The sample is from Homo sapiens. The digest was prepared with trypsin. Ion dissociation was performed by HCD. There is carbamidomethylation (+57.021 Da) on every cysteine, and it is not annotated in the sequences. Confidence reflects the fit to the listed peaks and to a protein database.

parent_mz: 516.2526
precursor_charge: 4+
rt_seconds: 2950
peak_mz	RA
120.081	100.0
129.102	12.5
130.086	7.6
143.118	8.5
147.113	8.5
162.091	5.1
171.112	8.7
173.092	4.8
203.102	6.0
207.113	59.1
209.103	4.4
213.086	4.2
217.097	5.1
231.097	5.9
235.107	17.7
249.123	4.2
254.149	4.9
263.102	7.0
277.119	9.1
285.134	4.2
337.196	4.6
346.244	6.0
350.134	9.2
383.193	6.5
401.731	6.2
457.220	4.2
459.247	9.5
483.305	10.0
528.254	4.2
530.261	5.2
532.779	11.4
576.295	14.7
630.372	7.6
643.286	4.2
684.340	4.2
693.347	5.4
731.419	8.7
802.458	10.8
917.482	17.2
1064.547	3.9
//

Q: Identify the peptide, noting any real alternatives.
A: {"VATEFESFSFDATFHAKK": "firm, 99%"}

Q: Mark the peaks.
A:
120.08,imm(F)
129.10,y1-H2O
130.09,y1-NH3
143.12,a2
147.11,y1
171.11,b2
173.09,int. AT
203.10,int. TE-CO
207.11,int. SF-CO
209.10,int. HA
213.09,int. TE-H2O
217.10,int. SF-H2O
231.10,int. TE
235.11,int. SF
249.12,int. TF
254.15,b3-H2O
263.10,int. FD
277.12,int. EF
285.13,int. FH
337.20,int. HAK
346.24,y3
350.13,int. SFD
383.19,b4-H2O
401.73,y7++
457.22,int. ATFH
459.25,y8++
483.31,y4
530.26,b5-H2O
532.78,y9++
576.30,y10++
630.37,y5
684.34,y12-H2O++
693.35,y12++
731.42,y6
802.46,y7
917.48,y8
1064.55,y9

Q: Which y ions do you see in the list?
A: y1, y3, y4, y5, y6, y7, y8, y9, y10 and y12.

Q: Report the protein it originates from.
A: Caspase-3 (CASP3, P42574), residues 243 to 260.